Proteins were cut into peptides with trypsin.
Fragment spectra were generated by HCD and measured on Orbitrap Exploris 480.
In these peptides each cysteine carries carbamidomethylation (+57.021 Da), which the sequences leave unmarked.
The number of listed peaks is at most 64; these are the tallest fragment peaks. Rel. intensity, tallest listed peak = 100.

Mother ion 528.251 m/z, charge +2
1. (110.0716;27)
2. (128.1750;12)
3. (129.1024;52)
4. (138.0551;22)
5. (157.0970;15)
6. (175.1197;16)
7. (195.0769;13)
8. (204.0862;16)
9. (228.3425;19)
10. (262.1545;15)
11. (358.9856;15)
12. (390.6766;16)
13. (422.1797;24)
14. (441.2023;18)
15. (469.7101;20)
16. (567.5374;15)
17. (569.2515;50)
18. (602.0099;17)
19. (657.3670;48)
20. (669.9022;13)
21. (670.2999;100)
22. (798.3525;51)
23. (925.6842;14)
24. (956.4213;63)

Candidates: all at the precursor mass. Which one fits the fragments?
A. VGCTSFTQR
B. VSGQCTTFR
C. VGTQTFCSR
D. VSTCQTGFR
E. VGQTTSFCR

C
How many b and y ions match? 3 for A, 2 for B, 8 for C, 2 for D and 5 for E.

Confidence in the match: 0.99
Labelled peaks:
ion	m/z
a_2	129.1024
b_2	157.0970
y_1	175.1197
y_2	262.1545
y_6-H2O 2+	390.6766
y_3	422.1797
y_7-H2O 2+	441.2023
y_8-H2O 2+	469.7101
y_4	569.2515
y_5	670.2999
y_6	798.3525
y_8	956.4213